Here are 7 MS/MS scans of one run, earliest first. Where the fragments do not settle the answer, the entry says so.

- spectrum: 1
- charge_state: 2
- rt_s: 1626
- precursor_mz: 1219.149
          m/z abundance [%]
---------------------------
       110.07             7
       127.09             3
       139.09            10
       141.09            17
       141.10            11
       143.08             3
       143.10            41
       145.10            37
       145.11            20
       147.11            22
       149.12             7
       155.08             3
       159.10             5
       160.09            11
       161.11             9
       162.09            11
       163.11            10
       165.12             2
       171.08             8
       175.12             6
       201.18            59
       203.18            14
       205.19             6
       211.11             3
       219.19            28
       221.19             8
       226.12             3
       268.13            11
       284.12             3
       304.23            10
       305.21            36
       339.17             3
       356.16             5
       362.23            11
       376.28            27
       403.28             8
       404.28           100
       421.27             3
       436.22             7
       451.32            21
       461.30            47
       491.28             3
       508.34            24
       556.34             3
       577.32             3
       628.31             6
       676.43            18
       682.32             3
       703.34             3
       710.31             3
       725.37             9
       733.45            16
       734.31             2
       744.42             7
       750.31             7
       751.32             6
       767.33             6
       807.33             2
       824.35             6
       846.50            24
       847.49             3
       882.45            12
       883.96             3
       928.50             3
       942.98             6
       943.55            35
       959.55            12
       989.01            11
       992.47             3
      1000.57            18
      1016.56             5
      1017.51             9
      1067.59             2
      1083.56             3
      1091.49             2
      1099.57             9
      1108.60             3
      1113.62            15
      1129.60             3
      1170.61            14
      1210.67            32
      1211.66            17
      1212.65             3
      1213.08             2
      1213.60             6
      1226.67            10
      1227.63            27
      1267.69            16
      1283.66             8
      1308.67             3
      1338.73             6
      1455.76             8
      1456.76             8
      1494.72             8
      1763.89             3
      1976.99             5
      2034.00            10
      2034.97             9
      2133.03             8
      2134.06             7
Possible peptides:
1) [+304.2054]-VGP[+15.9949]P[+15.9949]GPSGNAGPP[+15.9949]GPP[+15.9949]GPAGK[+304.2054]: 0.70
Labelled peaks:
- internal GP-CO, 127.09
- internal GP[+15.9949]-CO, 143.08
- internal GP, 155.08
- internal GP[+15.9949], 171.08
- internal PP[+15.9949], 211.11
- internal AGP, 226.12
- internal P[+15.9949]GP, 268.13
- internal GP[+15.9949]P[+15.9949], 284.12
- intact tag, 305.21
- internal AGPP[+15.9949], 339.17
- a1, 376.28
- b1, 404.28
- internal PP[+15.9949]GPA, 436.22
- y1, 451.32
- b2, 461.30
- y2, 508.34
- b3-H2O, 556.34
- y4, 676.43
- y5, 733.45
- b5, 744.42
- y6, 846.50
- b7, 928.50
- y7, 943.55
- y19²⁺, 989.01
- y8, 1000.57
- y20²⁺, 1017.51
- b9, 1099.57
- y9, 1113.62
- b10, 1170.61
- y10, 1210.67
- b11, 1227.63
- y11, 1267.69
- y12, 1338.73
- b14, 1494.72
- y19, 1976.99
- y20, 2034.00

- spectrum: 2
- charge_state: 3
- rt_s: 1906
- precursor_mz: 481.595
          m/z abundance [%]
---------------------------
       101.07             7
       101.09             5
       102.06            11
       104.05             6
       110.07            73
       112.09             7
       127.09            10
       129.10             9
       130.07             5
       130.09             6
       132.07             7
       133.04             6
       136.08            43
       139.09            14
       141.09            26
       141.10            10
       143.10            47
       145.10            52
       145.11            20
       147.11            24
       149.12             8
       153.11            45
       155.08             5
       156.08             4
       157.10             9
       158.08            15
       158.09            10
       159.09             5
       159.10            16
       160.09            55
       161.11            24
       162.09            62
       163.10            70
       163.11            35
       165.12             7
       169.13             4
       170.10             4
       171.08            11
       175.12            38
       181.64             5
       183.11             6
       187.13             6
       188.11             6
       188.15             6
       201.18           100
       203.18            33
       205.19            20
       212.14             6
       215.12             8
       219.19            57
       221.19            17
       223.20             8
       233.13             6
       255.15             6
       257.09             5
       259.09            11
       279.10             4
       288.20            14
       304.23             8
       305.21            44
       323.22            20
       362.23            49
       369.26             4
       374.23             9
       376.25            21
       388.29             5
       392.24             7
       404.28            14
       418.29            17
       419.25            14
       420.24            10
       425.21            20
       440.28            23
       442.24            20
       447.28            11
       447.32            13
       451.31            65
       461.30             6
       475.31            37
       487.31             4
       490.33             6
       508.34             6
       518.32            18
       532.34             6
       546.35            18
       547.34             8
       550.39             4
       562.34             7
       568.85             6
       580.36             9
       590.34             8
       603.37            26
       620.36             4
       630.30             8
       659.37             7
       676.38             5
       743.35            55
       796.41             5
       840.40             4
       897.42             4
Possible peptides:
1) [+304.2054]-GLAGPP[+15.9949]GMP[+15.9949]GPR: 0.70
Labelled peaks:
- immonium M, 104.05
- immonium R-NH3, 112.09
- y1-NH3, 158.09
- y1, 175.12
- y2-NH3, 255.15
- b1, 362.23
- y4-NH3, 425.21
- y4, 442.24
- a2, 447.32
- b2, 475.31
- b3, 546.35
- b4, 603.37
- y6, 630.30
- y7, 743.35
- y8, 840.40
- y9, 897.42

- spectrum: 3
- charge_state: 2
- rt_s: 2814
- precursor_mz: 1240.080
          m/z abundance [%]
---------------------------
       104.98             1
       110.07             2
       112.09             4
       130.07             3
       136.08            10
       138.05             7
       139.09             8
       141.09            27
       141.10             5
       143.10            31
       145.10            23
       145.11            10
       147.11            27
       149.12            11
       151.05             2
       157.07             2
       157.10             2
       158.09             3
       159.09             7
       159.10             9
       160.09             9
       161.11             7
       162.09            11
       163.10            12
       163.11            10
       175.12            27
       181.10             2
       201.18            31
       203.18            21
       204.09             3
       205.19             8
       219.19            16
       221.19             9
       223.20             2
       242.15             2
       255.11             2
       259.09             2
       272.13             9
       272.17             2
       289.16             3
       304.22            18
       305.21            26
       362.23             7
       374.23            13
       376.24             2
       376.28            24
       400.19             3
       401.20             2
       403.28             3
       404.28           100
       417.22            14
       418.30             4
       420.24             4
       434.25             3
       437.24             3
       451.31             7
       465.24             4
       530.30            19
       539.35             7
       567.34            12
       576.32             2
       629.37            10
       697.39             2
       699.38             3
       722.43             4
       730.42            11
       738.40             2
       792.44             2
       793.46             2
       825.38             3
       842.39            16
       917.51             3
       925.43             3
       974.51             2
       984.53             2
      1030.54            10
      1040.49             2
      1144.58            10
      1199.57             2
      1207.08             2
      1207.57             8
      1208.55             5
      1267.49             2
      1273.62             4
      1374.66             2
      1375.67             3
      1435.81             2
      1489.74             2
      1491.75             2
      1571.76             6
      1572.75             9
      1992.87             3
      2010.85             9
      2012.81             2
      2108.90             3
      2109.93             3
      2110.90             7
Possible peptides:
1) [+304.2054]-VYC[+57.0215]DM[+15.9949]NTENGGWTVIQNR selected as M+2: 0.98
Protein: Fibrinogen beta chain (FGB, P02675) | Protein positions: 268-285
Labelled peaks:
- immonium R-NH3, 112.09
- immonium Y, 136.08
- y1-NH3, 158.09
- immonium W, 159.09
- y1, 175.12
- y2-NH3, 272.13
- y2, 289.16
- a1, 376.28
- y3-NH3, 400.19
- b1, 404.28
- y3, 417.22
- y4, 530.30
- a2, 539.35
- b2, 567.34
- y5, 629.37
- a3, 699.38
- y6, 730.42
- b4, 842.39
- b5-CH4SO, 925.43
- y9, 1030.54
- y10, 1144.58
- prec-CH4SO²⁺, 1207.08
- prec-CH4SO²⁺ M+1, 1207.57
- y11, 1273.62
- y12, 1374.66
- y12 M+1, 1375.67
- y14-CH4SO, 1571.76

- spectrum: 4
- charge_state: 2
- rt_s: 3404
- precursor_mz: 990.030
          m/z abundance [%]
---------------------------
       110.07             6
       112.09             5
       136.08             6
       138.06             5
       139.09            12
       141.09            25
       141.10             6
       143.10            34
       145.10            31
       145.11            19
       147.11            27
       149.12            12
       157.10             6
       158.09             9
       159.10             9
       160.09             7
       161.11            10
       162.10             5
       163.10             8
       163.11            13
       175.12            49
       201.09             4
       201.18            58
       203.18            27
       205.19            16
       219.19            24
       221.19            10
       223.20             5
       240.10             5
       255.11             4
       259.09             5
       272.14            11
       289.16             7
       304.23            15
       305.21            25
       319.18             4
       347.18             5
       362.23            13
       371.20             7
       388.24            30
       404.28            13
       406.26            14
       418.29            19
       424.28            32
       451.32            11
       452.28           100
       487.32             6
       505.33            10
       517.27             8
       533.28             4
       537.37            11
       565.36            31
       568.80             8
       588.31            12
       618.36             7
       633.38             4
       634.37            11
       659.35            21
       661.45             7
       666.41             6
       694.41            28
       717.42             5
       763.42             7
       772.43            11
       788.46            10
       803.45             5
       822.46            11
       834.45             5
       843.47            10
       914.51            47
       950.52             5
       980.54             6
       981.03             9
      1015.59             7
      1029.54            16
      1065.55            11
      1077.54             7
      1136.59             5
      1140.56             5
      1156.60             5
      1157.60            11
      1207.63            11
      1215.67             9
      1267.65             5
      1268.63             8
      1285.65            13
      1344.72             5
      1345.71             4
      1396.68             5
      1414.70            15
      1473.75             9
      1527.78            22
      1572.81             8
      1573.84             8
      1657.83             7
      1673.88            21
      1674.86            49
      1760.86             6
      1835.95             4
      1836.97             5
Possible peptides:
1) [+304.2054]-FLEQQN[+0.9840]AALAAEVNR: 0.99
Protein: Desmin (DES, P17661) | Protein positions: 128-142
Labelled peaks:
- immonium R-NH3, 112.09
- y1-NH3, 158.09
- y1, 175.12
- internal AE, 201.09
- y2-NH3, 272.14
- y2, 289.16
- y3-NH3, 371.20
- y3, 388.24
- a1, 424.28
- b1, 452.28
- y4, 517.27
- a2, 537.37
- b2, 565.36
- y5, 588.31
- y6, 659.35
- a3, 666.41
- b3, 694.41
- y7, 772.43
- b4, 822.46
- y8, 843.47
- y9, 914.51
- b5, 950.52
- prec-H2O²⁺, 981.03
- y10, 1029.54
- b6, 1065.55
- b7, 1136.59
- y11-NH3, 1140.56
- y11, 1157.60
- b8, 1207.63
- y12-H2O, 1267.65
- y12-NH3, 1268.63
- y12, 1285.65
- y13-H2O, 1396.68
- y13, 1414.70
- y14, 1527.78
- b12-H2O, 1573.84
- b13-NH3, 1673.88

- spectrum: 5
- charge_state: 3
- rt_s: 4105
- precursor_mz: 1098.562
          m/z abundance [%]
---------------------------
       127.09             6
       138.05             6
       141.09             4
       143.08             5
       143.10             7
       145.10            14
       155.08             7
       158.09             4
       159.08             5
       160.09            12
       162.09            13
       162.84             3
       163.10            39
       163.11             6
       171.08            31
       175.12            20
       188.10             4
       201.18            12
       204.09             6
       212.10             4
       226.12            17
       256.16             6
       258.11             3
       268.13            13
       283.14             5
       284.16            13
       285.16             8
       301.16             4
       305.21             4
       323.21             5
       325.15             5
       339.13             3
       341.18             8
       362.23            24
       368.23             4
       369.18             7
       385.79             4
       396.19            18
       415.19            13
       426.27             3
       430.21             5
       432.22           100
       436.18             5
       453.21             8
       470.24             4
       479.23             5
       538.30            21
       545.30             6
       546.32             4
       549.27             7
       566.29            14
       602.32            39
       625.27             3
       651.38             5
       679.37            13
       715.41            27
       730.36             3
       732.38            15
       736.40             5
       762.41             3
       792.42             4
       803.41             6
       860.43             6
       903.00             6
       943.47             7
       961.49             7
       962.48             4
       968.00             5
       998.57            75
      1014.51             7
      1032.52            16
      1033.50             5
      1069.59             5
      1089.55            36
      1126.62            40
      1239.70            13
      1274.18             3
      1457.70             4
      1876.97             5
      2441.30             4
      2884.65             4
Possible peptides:
1) [+304.2054]-GPSGEAGTAGP[+15.9949]P[+15.9949]GTP[+15.9949]GP[+15.9949]QGLLGAP[+15.9949]GILGLP[+15.9949]GSR: 0.45
Labelled peaks:
- internal GP[+15.9949]-CO, 143.08
- y1-NH3, 158.09
- internal GT, 159.08
- y3²⁺, 160.09
- internal GP[+15.9949], 171.08
- y1, 175.12
- internal GEA, 258.11
- internal P[+15.9949]GI, 284.16
- y3-H2O, 301.16
- intact tag, 305.21
- internal GLP[+15.9949]G, 341.18
- b1, 362.23
- y4-NH3, 415.19
- y4, 432.22
- y5, 545.30
- b3, 546.32
- y6, 602.32
- y7, 715.41
- b5, 732.38
- b6, 803.41
- b7, 860.43
- b8-H2O, 943.47
- b8, 961.49
- y10, 998.57
- b9-H2O, 1014.51
- b9, 1032.52
- y11, 1069.59
- b10, 1089.55
- y12, 1126.62
- y13, 1239.70

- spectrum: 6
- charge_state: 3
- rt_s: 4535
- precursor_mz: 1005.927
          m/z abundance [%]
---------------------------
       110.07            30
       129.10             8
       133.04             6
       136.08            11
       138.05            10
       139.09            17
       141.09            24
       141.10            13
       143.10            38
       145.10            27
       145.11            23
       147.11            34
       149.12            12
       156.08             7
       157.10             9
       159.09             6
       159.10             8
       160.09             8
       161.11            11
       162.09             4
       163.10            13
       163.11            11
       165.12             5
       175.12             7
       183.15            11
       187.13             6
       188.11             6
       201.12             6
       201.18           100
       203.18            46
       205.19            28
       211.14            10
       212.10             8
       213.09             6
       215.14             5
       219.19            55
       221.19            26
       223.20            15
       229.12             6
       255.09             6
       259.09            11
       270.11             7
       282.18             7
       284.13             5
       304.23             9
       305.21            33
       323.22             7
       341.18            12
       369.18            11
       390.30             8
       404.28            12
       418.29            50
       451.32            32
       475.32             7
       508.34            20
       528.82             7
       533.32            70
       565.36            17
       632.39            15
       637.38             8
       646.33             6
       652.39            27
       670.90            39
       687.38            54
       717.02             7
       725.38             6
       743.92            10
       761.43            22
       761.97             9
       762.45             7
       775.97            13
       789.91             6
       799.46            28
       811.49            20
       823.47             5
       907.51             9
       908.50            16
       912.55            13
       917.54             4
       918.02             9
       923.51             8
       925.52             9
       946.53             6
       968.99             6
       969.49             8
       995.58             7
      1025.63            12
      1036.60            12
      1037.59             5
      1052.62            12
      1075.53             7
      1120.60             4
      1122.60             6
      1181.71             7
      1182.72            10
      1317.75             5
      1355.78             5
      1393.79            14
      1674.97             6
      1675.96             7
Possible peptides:
1) [+304.2054]-LDVEFK[+304.2054]PLAPDGVLLFSGGK[+304.2054] selected as M+1: 0.99
Protein: Basement membrane-specific heparan sulfate proteoglycan core protein (HSPG2, P98160) | Protein positions: 3953-3972
Labelled peaks:
- internal PDG, 270.11
- internal PLA, 282.18
- internal APD, 284.13
- intact tag, 305.21
- internal PDGV, 369.18
- a1, 390.30
- b1, 418.29
- y1, 451.32
- y2, 508.34
- b2, 533.32
- y3, 565.36
- b3, 632.39
- y4, 652.39
- b6²⁺, 670.90
- b4, 761.43
- b8²⁺, 775.97
- y5, 799.46
- b9²⁺, 811.49
- b5, 908.50
- y6, 912.55
- b11²⁺, 917.54
- b13²⁺, 995.58
- y7, 1025.63
- y9, 1181.71
- y9 M+1, 1182.72
- y11, 1393.79
- y14, 1674.97

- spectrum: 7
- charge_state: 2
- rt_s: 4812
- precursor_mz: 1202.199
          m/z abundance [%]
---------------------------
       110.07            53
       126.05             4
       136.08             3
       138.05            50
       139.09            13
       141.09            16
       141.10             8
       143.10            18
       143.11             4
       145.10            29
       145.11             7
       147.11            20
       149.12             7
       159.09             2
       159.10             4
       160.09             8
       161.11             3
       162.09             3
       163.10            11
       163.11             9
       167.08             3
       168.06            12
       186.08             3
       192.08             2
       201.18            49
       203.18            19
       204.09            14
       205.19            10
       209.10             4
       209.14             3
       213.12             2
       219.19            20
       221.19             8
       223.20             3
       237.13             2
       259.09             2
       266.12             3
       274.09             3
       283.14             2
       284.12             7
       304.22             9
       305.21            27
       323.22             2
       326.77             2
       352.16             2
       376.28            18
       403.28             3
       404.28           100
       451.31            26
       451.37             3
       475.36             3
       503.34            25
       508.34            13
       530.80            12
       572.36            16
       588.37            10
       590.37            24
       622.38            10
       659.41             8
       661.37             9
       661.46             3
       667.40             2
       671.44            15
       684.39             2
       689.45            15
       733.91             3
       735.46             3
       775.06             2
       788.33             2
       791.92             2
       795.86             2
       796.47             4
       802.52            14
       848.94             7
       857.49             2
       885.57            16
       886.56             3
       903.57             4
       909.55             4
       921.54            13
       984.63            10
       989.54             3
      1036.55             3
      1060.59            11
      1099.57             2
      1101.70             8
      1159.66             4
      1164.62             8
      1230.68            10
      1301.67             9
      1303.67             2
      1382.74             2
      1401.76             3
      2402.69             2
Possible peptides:
1) [+304.2054]-VVSVLTVVHQDWLNGK[+304.2054] selected as M+1: 0.99
Protein: Immunoglobulin heavy constant gamma 2 (IGHG2, P01859) | Protein positions: 181-196
Labelled peaks:
- immonium H, 110.07
- immonium W, 159.09
- internal HQ, 266.12
- intact tag, 305.21
- a1, 376.28
- b1, 404.28
- y1, 451.31
- a2, 475.36
- b2, 503.34
- y2, 508.34
- b3-H2O, 572.36
- b3, 590.37
- y3, 622.38
- b4-H2O, 671.44
- b4, 689.45
- y4, 735.46
- y11-H2O²⁺, 791.92
- b5, 802.52
- b6-H2O, 885.57
- b6, 903.57
- y5, 921.54
- b7-H2O, 984.63
- y6, 1036.55
- b8, 1101.70
- y7, 1164.62
- y8, 1301.67
- y9-H2O, 1382.74

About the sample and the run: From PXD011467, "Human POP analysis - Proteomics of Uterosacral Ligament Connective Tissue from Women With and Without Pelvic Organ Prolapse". Species: Homo sapiens. Conditions of this sample: material: uterosacral ligament connective tissue. Proteolytic enzyme: trypsin. Analysis was carried out on Q Exactive.